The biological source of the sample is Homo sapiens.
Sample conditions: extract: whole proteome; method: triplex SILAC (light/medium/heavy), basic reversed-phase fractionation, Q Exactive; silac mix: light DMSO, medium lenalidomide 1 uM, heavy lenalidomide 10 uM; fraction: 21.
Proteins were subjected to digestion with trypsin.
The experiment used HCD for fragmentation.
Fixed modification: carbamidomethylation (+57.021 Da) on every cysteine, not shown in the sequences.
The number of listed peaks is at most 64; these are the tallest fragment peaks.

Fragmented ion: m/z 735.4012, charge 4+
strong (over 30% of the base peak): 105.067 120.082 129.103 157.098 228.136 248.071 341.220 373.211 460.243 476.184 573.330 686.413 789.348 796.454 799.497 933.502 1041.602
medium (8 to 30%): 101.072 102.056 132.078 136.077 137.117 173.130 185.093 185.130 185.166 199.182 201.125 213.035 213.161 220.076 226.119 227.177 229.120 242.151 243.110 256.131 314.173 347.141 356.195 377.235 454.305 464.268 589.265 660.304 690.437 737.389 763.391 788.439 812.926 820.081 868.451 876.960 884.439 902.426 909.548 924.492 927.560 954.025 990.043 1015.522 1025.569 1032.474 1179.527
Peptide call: SCVEIAELLQQSKNPSINQILLSPEK
Match probability: 99%
Runners-up: none
Molecular formula: C127H216N34O43S
Monoisotopic mass: 2937.5481 Da
Precursor error: +9.4 ppm
Explained intensity: 60%
Cleavages seen: 15 of 25
Species: Homo sapiens
Measured neutral mass: 2937.576 Da
Explained peaks: 101.07 (Q immonium), 102.06 (E immonium), 129.10 (y1-H2O), 157.10 (PS-CO internal), 173.13 (SI-CO internal), 185.09 (PS internal), 185.13 (IA internal), 199.18 (LL-CO internal), 201.13 (SI internal), 220.08 (a2), 227.18 (LL internal), 228.14 (IN internal), 229.12 (VE internal), 242.15 (LQ internal), 243.11 (NQ internal), 248.07 (b2), 314.17 (EIA internal), 347.14 (b3), 356.20 (INQ internal), 373.21 (y3), 460.24 (y4), 476.18 (b4), 573.33 (y5), 589.27 (b5), 660.30 (b6), 686.41 (y6), 789.35 (b7), 799.50 (y7), 884.44 (b16-NH3 2+), 902.43 (b8), 909.55 (y8-H2O), 927.56 (y8), 954.03 (y17-NH3 2+), 1015.52 (b9), 1041.60 (y9)